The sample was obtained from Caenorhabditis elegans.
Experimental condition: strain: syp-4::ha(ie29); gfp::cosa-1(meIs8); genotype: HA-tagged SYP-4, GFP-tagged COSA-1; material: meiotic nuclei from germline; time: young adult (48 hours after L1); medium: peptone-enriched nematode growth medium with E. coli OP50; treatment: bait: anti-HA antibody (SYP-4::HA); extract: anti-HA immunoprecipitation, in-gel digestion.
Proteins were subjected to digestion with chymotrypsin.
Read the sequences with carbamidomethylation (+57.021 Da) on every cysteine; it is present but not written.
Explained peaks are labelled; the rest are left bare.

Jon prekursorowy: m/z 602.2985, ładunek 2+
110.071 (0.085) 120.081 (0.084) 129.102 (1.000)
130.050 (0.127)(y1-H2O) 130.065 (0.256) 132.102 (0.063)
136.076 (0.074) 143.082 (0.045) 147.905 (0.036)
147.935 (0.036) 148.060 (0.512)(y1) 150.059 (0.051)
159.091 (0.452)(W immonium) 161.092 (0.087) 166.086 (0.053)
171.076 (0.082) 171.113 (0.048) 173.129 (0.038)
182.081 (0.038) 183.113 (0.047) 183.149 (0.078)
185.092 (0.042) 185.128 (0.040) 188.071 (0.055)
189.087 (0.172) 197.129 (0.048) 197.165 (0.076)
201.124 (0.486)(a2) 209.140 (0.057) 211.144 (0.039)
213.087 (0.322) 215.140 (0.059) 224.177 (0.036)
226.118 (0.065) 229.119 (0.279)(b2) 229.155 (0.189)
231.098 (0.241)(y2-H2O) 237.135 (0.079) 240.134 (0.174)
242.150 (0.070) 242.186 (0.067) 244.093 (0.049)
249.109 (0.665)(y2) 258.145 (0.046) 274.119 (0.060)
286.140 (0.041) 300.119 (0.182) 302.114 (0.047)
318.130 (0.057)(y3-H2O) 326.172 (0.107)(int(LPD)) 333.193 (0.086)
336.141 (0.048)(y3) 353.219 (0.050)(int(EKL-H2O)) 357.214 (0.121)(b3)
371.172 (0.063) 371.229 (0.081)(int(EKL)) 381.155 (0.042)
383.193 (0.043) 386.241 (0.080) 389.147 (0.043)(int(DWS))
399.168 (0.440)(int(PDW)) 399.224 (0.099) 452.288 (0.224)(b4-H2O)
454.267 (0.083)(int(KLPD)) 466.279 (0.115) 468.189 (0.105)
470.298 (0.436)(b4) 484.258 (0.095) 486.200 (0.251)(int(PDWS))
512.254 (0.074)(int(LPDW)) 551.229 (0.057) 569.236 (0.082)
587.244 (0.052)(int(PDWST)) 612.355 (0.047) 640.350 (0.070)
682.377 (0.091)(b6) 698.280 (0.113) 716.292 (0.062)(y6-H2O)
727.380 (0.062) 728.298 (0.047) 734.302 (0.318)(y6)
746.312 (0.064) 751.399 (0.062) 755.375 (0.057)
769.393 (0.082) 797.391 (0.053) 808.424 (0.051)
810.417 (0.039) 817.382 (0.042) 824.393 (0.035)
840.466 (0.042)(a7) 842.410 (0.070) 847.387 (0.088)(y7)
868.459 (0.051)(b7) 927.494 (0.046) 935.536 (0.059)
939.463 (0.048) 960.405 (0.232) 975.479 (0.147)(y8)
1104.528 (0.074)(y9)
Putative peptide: VEKLPDWSTE, very high
Chemical formula: C54H82N12O19
Matched intensity: 47%
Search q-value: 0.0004
Protein: RRM domain-containing protein (CELE_W05F2.6, Q9TYT7)
Protein positions: 372-381
Organism: Caenorhabditis elegans
Observed mass: 1202.582 Da
Stretches of unproven order: P5-D6